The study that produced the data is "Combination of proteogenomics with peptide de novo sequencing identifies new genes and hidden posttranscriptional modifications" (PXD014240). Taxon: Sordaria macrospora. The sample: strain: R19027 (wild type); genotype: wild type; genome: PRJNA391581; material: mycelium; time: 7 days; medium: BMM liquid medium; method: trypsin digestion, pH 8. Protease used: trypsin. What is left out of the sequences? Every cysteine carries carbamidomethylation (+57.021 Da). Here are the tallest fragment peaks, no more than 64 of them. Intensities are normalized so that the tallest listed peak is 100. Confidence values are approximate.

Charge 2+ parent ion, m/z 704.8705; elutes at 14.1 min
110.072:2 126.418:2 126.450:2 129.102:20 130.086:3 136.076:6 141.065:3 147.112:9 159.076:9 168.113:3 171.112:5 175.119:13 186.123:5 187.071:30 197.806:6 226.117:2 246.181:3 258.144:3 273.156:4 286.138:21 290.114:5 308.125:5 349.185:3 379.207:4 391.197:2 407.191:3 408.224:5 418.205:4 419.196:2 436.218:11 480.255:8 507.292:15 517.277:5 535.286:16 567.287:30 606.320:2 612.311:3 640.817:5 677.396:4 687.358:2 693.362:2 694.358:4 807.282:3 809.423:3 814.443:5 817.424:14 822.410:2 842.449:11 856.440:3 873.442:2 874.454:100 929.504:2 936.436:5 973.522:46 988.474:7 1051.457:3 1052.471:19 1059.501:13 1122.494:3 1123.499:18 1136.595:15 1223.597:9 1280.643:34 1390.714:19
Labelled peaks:
  874.454 y8
  973.522 y9
  1280.643 y12
  567.287 y5
  535.286 b5
  1136.595 y10
  507.292 a5
  817.424 y7
  175.119 y1
  436.218 b4
  842.449 b8
  159.076 int. TG
  1223.597 y11
  480.255 y4
  136.076 imm(Y)
  408.224 a4
  308.125 int. GSY
  517.277 b5-H2O
  186.123 b2
  290.114 int. GSY-H2O
  640.817 y12 2+
  171.112 int. GI
  273.156 b3
  418.205 b4-H2O
  379.207 y3
  168.113 b2-H2O
  856.440 y8-H2O
  141.065 int. TG-H2O
  407.191 int. GSYV
  612.311 y11 2+
  110.072 imm(H)
  419.196 b4-NH3
Peptide: KGSYVGIHSTGFR
Match probability: 99%
Not ruled out: none
Chemical formula: C63H97N19O18 | Theoretical neutral mass: 1407.7259 Da | Share of listed intensity explained: 64% | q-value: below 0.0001 | Protein's organism: Sordaria macrospora